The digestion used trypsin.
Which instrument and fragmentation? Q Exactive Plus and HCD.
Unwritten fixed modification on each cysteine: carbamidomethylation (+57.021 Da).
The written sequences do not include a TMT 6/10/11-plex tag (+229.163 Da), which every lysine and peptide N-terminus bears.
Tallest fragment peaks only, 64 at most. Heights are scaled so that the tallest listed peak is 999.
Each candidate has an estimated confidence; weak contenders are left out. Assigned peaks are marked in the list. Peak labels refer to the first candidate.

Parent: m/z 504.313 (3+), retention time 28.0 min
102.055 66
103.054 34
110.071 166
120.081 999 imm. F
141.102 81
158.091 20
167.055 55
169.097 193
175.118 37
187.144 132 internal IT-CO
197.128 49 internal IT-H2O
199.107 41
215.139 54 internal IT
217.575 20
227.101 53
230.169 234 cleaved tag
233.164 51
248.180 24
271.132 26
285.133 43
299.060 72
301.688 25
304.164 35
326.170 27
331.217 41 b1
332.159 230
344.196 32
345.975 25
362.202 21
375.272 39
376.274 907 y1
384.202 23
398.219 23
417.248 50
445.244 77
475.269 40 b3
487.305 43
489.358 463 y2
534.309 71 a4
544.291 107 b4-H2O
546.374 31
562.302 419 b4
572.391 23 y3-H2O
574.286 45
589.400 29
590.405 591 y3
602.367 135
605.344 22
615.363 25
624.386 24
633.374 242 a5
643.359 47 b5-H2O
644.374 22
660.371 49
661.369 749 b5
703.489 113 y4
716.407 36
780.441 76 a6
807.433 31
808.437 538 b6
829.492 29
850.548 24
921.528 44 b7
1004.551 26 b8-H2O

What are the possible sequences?
- TSGSVFITLK	99%

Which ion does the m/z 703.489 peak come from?
Ion: y4. m/z: 703.489. Corresponds to the last 4 residues (ITLK), charge 1+.

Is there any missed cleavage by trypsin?
No missed cleavages.

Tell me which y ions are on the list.
y1, y2, y3 and y4.

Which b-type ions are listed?
b1, b3, b4, b5, b6 and b7.